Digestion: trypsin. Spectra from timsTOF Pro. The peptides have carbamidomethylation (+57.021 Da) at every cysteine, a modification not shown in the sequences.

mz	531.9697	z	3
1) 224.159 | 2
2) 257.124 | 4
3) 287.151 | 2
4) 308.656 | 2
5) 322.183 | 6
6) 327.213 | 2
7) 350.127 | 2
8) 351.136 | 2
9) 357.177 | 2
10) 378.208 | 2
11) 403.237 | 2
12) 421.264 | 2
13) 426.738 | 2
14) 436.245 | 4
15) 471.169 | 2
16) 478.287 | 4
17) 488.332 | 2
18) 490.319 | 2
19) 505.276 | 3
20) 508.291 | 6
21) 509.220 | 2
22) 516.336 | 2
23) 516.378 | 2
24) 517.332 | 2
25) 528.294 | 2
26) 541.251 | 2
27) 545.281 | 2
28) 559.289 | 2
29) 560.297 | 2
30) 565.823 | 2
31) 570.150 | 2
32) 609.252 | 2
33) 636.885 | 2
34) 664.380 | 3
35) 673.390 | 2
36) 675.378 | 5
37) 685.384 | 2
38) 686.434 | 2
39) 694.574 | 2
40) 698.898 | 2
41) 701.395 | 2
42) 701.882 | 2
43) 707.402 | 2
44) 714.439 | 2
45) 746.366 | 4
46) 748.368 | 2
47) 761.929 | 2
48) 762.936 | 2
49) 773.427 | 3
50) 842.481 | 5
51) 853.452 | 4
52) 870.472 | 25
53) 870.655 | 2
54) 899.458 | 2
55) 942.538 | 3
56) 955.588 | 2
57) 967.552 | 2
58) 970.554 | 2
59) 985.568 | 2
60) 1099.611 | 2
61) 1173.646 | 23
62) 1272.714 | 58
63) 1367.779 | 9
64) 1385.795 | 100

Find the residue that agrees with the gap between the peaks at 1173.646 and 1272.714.
A residue mass of 99.068, that of valine (V), matches the observed gap of 99.068.

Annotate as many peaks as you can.
257.124 QQ internal
322.183 b3+
378.208 y6-H2O++
426.738 y7-H2O++
505.276 y8-NH3++
508.291 y12+++
559.289 y4+
701.395 b12-H2O++
701.882 b12-NH3++
707.402 b6-NH3+
761.929 y12++
773.427 y6+
853.452 y7-NH3+
870.472 y7+
1173.646 y9+
1272.714 y10+
1367.779 y11-H2O+
1385.795 y11+

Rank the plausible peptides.
AHIVFRPTLQQQR
Assignment confidence: 0.99